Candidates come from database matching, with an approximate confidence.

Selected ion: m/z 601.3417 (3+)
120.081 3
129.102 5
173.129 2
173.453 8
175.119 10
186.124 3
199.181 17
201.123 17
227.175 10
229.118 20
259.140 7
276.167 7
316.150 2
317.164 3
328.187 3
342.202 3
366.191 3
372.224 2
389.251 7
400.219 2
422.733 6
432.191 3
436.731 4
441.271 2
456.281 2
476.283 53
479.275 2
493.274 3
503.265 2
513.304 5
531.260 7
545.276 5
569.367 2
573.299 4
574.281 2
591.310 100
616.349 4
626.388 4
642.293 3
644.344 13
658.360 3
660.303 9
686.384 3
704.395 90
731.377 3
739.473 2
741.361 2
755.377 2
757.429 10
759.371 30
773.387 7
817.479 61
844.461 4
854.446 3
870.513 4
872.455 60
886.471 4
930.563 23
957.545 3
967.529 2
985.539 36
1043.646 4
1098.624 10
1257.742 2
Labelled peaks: 175.12: y1, 186.12: y3-H2O 2+, 199.18: internal II-CO, 201.12: a2, 227.18: internal II, 229.12: b2, 259.14: y2-NH3, 276.17: y2, 316.15: internal LDS, 317.16: internal MGK, 328.19: internal DVI, 342.20: internal LLD, 372.22: y3-NH3, 389.25: y3, 400.22: internal GKDV, 432.19: internal MGKD, 436.73: b8 2+, 441.27: internal DVII, 456.28: internal KDVI, 476.28: y4, 493.27: b9 2+, 545.28: b5, 573.30: y5-H2O, 574.28: y5-NH3, 591.31: y5, 642.29: b6-H2O, 660.30: b6, 686.38: y6-H2O, 704.40: y6, 731.38: a7, 741.36: b7-H2O, 759.37: b7, 817.48: y7, 844.46: a8, 854.45: b8-H2O, 872.46: b8, 930.56: y8, 957.55: a9, 967.53: b9-H2O, 985.54: b9, 1043.65: y9, 1098.62: b10, 1257.74: y11
Sequences that fit: {"VEMGKDVIILLDSITR": "99%"}
Theoretical neutral mass: 1801.0019 Da; Error: +0.7 ppm; Intensity explained: 87%; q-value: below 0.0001; From protein: Transcription termination factor Rho (rho, A0AA86AJW6); Measured neutral mass: 1801.003 Da; Order not shown by the fragments: V1-E2, M3-K5

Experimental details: Organisms in this study: Sulfurospirillum multivorans and Sulfurospirillum cavolei NBRC 109482. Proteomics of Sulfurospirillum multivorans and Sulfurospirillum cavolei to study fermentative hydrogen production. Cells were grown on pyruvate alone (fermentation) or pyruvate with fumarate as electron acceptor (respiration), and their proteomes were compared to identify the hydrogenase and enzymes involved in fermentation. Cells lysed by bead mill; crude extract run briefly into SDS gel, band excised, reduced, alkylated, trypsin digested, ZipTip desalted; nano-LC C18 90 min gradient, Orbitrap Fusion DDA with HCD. The protease here was trypsin. Data were collected with HCD fragmentation on Orbitrap Fusion.